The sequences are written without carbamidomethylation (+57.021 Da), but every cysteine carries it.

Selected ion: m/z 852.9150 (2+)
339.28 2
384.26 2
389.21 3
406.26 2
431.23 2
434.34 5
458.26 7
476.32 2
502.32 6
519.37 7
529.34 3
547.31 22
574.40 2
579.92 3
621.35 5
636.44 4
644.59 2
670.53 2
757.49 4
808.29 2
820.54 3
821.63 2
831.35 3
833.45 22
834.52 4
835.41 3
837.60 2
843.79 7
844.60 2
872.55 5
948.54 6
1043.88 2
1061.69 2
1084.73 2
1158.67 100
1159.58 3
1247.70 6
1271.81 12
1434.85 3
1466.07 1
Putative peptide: AGAAYLPLDPDYPADR
Match probability: 0.99
Elemental formula: C77H113N19O25 | Mass error: -0.0 ppm | Intensity explained: 83% | Protein match: Dimodular nonribosomal peptide synthase (dhbF, P45745) | Protein positions: 1587-1602 | Taxon: Bacillus subtilis | Observed mass: 1703.815 Da
Peaks accounted for: 406.26 [a5], 434.34 [b5], 458.26 [y4], 519.37 [a6], 529.34 [b6-H2O], 547.31 [b6], 579.92 [y10²⁺], 621.35 [y5], 636.44 [y11²⁺], 644.59 [b7], 757.49 [b8], 833.45 [y7], 834.52 [y7+i], 872.55 [b9], 948.54 [y8], 1061.69 [y9], 1084.73 [b11], 1158.67 [y10], 1159.58 [y10+i], 1247.70 [b12], 1271.81 [y11], 1434.85 [y12]

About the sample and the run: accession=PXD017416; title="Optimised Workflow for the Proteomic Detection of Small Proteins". Source species: Bacillus subtilis subsp. subtilis str. 168. Sample conditions: strain: 168 trp+; material: cells; extract: trypsin digest; method: LTQ Orbitrap Elite, CID. Protease: trypsin. Fragmentation = CID. Low-resolution MS/MS; allow 0.5 m/z on fragment masses.